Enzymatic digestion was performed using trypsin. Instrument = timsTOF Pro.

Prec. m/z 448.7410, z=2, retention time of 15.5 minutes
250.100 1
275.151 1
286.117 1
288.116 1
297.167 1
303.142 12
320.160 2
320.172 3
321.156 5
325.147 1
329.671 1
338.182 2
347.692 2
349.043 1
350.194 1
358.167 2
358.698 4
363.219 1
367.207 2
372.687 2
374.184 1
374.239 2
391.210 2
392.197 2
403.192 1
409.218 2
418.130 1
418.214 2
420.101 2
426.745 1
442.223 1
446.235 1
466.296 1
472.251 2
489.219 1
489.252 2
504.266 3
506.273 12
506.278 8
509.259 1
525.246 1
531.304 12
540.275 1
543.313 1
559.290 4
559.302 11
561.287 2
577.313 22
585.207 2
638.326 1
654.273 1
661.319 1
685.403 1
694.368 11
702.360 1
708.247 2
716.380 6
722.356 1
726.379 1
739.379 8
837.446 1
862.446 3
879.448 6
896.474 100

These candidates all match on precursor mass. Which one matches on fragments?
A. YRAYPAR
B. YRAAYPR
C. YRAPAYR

It is C, YRAPAYR.

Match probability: 99%
Marked peaks: 303.142 (b2-NH3) | 320.172 (b2) | 321.156 (y2-NH3) | 338.182 (y2) | 358.698 (y6-NH3 2+) | 363.219 (a3) | 367.207 (y6 2+) | 374.184 (b3-NH3) | 391.210 (b3) | 392.197 (y3-NH3) | 409.218 (y3) | 489.252 (y4-NH3) | 506.273 (y4) | 531.304 (a5) | 559.302 (b5) | 577.313 (y5) | 694.368 (a6) | 716.380 (y6-NH3) | 722.356 (b6) | 896.474 (prec)